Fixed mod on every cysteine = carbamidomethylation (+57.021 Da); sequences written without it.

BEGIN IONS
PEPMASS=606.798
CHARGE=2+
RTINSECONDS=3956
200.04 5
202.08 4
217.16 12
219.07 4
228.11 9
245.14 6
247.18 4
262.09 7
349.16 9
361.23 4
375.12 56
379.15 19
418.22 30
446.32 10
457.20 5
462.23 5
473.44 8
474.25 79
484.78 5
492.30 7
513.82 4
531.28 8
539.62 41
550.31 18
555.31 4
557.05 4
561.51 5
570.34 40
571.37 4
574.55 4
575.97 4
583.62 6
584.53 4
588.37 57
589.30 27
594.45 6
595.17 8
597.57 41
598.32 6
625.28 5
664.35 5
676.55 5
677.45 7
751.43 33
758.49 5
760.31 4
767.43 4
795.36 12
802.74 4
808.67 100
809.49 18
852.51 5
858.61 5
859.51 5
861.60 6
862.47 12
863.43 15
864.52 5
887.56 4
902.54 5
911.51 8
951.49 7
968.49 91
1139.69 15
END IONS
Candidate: LMGCYGIGVSR 0.99
Modified residues: only the fixed ones
Formula: C51H85N15O15S2
Calculated mass: 1211.5791 Da
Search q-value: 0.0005
Source protein: Proline--tRNA ligase (proS, O31755)
Residues: 437-447
Observed mass: 1211.581 Da
Specificity: one end was not made by the enzyme
Order not shown by the fragments: S10-R11
Interpreted peaks: a2 = 217.16, b2-NH3 = 228.11, y2 = 262.09, y3 = 361.23, y4 = 418.22, b4 = 462.23, y9++ = 484.78, y5 = 531.28, y10++ = 550.31, y6 = 588.37, y6 13C = 589.30, precursor-H2O++ = 597.57, b5 = 625.28, b6-H2O = 664.35, y7 = 751.43, a7 = 767.43, b7 = 795.36, b8 = 852.51, y8 = 911.51, y9 = 968.49

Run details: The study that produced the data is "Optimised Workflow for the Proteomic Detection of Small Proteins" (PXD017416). The origin of the sample is Bacillus subtilis subsp. subtilis str. 168. Sample details: strain: 168 trp+; material: cells; extract: trypsin digest; method: LTQ Orbitrap Elite, CID. The peptides result from digestion with trypsin. Fragmentation was carried out by CID. Fragment m/z values are accurate only to about 0.5.